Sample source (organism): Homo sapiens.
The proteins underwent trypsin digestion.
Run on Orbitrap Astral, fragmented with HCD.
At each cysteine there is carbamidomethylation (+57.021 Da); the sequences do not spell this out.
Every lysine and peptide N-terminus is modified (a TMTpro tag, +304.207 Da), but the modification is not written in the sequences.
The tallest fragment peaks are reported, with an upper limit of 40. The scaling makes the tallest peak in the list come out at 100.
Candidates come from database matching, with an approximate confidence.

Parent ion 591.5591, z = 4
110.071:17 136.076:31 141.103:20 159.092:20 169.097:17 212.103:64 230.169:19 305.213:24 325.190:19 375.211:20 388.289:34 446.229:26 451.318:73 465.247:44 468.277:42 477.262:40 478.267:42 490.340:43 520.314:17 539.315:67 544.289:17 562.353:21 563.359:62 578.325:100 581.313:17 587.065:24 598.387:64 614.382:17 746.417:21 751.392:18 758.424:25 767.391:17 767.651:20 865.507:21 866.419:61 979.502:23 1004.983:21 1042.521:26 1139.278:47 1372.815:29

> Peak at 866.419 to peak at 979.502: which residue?
The gap is 113.083, which matches leucine or isoleucine (L/I), residue mass 113.084.

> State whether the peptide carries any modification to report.
No, nothing to report.

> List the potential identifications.
YAPDDIPNINSTCFK
Estimated probability: 99%

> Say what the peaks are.
136.076 immonium Y
305.213 intact tag
451.318 y1
468.277 b1
539.315 b2
598.387 y2
751.392 b4
758.424 y3
866.419 b5
979.502 b6
1042.521 y6-H2O